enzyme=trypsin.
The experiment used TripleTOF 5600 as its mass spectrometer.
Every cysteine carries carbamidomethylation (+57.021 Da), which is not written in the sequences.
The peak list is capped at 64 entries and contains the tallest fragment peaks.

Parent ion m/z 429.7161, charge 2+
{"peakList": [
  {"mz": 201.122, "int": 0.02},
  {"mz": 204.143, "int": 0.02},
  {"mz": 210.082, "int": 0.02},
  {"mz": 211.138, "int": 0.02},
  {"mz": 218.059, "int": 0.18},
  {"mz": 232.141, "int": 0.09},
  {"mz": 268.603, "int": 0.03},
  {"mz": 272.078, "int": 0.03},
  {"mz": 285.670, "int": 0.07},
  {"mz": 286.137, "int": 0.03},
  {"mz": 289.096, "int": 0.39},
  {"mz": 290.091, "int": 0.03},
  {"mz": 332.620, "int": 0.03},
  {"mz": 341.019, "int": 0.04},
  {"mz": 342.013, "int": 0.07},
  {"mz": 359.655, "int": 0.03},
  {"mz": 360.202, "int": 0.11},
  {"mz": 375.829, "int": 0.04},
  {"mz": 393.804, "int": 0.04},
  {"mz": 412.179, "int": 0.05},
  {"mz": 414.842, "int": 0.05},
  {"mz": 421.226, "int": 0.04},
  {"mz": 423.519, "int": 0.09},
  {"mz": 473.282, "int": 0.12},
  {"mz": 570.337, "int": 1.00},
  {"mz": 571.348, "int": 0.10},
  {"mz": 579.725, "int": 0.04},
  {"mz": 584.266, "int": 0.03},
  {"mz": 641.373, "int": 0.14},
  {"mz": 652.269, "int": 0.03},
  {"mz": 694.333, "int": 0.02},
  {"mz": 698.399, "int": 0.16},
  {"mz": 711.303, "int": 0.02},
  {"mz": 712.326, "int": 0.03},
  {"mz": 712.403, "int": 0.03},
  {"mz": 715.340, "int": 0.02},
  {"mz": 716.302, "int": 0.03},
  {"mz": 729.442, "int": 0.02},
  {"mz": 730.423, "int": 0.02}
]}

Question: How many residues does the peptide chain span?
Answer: Residues: 8.

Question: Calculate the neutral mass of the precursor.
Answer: It comes to 857.418 Da, via (m/z − 1.00728) × 2.

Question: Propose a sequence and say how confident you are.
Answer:
  CGAPIQGR	0.99

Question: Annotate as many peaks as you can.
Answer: y2 232.141, y3 360.202, y4 473.282, y5 570.337, y5 2+ 285.670, y6 641.373, y7 698.399, b2 218.059, b3 289.096